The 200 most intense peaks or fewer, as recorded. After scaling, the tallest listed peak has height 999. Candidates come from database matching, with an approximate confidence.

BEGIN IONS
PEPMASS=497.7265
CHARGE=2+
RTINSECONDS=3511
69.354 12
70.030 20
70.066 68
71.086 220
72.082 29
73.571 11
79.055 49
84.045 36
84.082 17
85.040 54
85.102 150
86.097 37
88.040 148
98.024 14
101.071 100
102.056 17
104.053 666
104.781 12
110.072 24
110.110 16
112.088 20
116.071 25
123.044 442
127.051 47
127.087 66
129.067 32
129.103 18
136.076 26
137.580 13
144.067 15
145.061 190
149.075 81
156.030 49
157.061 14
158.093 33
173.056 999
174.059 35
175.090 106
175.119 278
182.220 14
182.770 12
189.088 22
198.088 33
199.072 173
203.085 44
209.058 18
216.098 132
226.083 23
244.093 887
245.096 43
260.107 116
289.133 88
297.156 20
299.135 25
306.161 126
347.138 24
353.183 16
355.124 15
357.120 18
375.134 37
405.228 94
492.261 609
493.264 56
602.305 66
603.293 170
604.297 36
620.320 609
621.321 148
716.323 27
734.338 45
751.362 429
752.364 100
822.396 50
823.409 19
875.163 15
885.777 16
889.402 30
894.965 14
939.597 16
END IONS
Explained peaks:
mz,ion
175.119,y1
306.161,y2
405.228,y3
492.261,y4
620.320,y5
751.362,y6
822.396,y7
173.056,b2
244.093,b3
375.134,b4
158.093,y1-NH3
289.133,y2-NH3
602.305,y5-H2O
603.293,y5-NH3
734.338,y6-NH3
226.083,b3-H2O
357.120,b4-H2O
88.040,a1
145.061,a2
216.098,a3
347.138,a4
129.067,internal GA
175.090,internal AM-CO
203.085,internal AM
260.107,internal MQ
72.082,immonium V
84.045,immonium Q-NH3
101.071,immonium Q
104.053,immonium M
112.088,immonium R-NH3
174.059,b2 isotope
245.096,b3 isotope
493.264,y4 isotope
604.297,y5-NH3 isotope
621.321,y5 isotope
752.364,y6 isotope
Candidates, best first:
* DGAMQSVMR, near certain, 99%
Chemical formula: C38H67N13O14S2; Monoisotopic mass: 993.4372 Da; Precursor error: +1.3 ppm; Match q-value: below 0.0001; Protein: Mitochondrial RNA binding complex 1 subunit (LtaPh_2119400, A0A640KLW5); Neutral mass: 993.438 Da

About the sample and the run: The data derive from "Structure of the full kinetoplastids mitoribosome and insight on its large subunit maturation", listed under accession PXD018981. The study covers Leishmania tarentolae and Trypanosoma cruzi cruzi. Proteolysis was carried out with trypsin. Instrument | Q Exactive.